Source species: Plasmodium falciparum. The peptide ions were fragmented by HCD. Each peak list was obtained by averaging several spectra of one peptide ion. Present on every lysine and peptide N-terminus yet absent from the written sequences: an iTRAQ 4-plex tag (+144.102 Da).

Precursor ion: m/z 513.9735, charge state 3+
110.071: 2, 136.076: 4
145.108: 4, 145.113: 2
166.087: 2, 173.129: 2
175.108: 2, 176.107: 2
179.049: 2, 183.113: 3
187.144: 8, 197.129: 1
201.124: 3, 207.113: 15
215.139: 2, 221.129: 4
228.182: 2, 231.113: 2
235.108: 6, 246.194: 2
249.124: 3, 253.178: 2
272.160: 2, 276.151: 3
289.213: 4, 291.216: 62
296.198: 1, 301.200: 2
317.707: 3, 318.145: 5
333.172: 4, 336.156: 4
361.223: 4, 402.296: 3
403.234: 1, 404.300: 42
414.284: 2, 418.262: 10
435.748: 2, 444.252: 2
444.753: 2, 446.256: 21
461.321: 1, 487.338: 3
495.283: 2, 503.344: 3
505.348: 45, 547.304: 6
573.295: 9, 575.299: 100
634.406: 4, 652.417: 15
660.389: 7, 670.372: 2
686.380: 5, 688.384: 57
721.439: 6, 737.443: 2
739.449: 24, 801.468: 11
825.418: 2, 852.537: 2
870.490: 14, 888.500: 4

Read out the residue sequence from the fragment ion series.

For the precursor at m/z 513.9735 in charge state 3+, the neutral mass is 1538.899 Da.

y ladder as read from the C-terminus, with water plus a proton (19.018) as the base:
y1 291.216: +272.198 = K(+144.10)
y2 404.300: +113.084 = L/I
y3 505.348: +101.048 = T
y4 652.417: +147.069 = F
y5 739.449: +87.032 = S
y6 852.537: +113.088 = L/I
Final y -> MH+: 687.37 = a gap, not read here

b series read N-terminus first; origin at a proton (1.007):
b1 276.151: +275.144 = M with the terminal +144.10
b2 333.172: +57.021 = G
b3 446.256: +113.084 = L/I
b4 575.299: +129.043 = E
b5 688.384: +113.085 = L/I
b6 801.468: +113.084 = L/I
b7 888.500: +87.032 = S

The spectrum is assigned to MGIEILSFTIK, calculated mass 1538.899 Da. These steps cannot tell L from I.

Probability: 99%
Peaks accounted for: 145.11: intact tag, 173.13: internal LS-CO, 183.11: internal LS-H2O, 187.14: internal TI-CO, 197.13: internal TI-H2O, 201.12: internal LS, 207.11: internal SF-CO, 215.14: internal TI, 221.13: internal FT-CO, 231.11: internal FT-H2O, 235.11: internal SF, 249.12: internal FT, 253.18: y3++, 276.15: b1, 291.22: y1, 317.71: y4-H2O++, 318.15: internal SFT-H2O, 333.17: b2, 336.16: internal SFT, 361.22: y5-H2O++, 404.30: y2, 418.26: a3, 446.26: b3, 487.34: y3-H2O, 505.35: y3, 547.30: a4, 575.30: b4, 634.41: y4-H2O, 652.42: y4, 660.39: a5, 670.37: b5-H2O, 688.38: b5, 721.44: y5-H2O, 739.45: y5, 801.47: b6, 852.54: y6, 870.49: b7-H2O, 888.50: b7